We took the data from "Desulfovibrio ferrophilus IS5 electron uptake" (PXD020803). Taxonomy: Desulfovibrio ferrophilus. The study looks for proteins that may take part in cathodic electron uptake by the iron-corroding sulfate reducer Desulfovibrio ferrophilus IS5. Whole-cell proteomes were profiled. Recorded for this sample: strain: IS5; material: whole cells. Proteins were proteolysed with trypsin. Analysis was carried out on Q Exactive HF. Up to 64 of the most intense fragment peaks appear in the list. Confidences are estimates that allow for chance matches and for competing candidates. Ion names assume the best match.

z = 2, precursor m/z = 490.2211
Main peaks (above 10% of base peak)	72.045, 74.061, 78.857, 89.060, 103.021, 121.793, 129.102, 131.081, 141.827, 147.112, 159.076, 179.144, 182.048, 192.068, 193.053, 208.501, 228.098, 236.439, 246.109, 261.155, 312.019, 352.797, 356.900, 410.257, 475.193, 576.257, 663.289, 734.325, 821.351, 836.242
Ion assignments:
mz,ion
147.112,y1 +K
261.155,y3 +GG
576.257,y6 +AED
663.289,y7 +S
734.325,y8 +A
821.351,y9 +S
159.076,b2 +TG
246.109,b3 +S
129.102,y1-H2O
228.098,b3-H2O
74.061,a1
131.081,a2
Peptide call: TGSASAEDGGK
Match confidence: 99%
Matched intensity: 55%
Cleavages seen: 6 of 10
Protein match: Pyruvate:ferredoxin oxidoreductase (DFE_3289, A0A2Z6B3I9)
Organism: Desulfovibrio ferrophilus
Measured neutral mass: 978.428 Da
Cleavage: one end was not made by the enzyme
Order not fixed by the main ion series: T1-G2, A6-D8